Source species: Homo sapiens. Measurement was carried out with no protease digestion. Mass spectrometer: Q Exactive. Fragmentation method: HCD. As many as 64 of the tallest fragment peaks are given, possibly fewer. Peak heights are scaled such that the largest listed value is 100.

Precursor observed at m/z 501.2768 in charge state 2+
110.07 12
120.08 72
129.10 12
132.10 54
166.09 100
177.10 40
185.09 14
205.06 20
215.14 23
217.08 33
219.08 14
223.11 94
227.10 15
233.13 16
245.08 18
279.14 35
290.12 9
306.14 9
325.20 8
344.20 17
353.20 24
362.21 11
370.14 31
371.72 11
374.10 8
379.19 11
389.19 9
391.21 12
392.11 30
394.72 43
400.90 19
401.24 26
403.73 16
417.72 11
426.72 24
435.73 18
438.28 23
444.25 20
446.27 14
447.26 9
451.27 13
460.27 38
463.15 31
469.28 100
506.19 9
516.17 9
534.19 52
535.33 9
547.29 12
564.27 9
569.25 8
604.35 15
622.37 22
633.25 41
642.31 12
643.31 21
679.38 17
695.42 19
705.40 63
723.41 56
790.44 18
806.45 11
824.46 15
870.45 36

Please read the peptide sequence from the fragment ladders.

The precursor at m/z 501.2768, charge 2+, has a neutral mass of 1000.539 Da.

y series | from C-terminus | start H2O + H+ (19.018):
y1 132.10: +113.08 = L/I
y2 279.14: +147.04 = M(+15.99)
y? 564.27: +285.13 = maybe E + R, or V + W; order not shown
Step from the final y ion to the whole peptide (MH+): 437.28 = a gap (residues unknown)

The b ladder begins at 1.007 (a proton) and is read from the N-terminus:
b? 325.20: +324.19 = a gap (residues unknown)
b? 438.28: +113.08 = L/I
b? 535.33: +97.05 = P
b? 622.37: +87.04 = S
b? 723.41: +101.04 = T
b? 870.45: +147.04 = M(+15.99)
Difference between MH+ less water and the last b ion: 113.09 = L/I

The steps fix <gap 324.19>LPSTM(ox)L, where a mass stands for residues that they leave open. L is written for L/I.

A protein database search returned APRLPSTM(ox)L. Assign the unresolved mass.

APR accounts for the 324.19 gap (calc. 324.191).
Total: 1000.538 Da calculated, 1000.539 Da from the precursor.

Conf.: 99%
Peak identities: 132.10 = y_1 | 215.14 = y_2-CH4SO | 279.14 = y_2 | 325.20 = b_3 | 353.20 = b_7-H2O(2+) | 362.21 = b_7(2+) | 426.72 = b_8-H2O(2+) | 435.73 = b_8(2+) | 438.28 = b_4 | 469.28 = prec-CH4SO(2+) | 535.33 = b_5 | 564.27 = y_5 | 604.35 = b_6-H2O | 622.37 = b_6 | 695.42 = a_7 | 705.40 = b_7-H2O | 723.41 = b_7 | 806.45 = b_8-CH4SO | 870.45 = b_8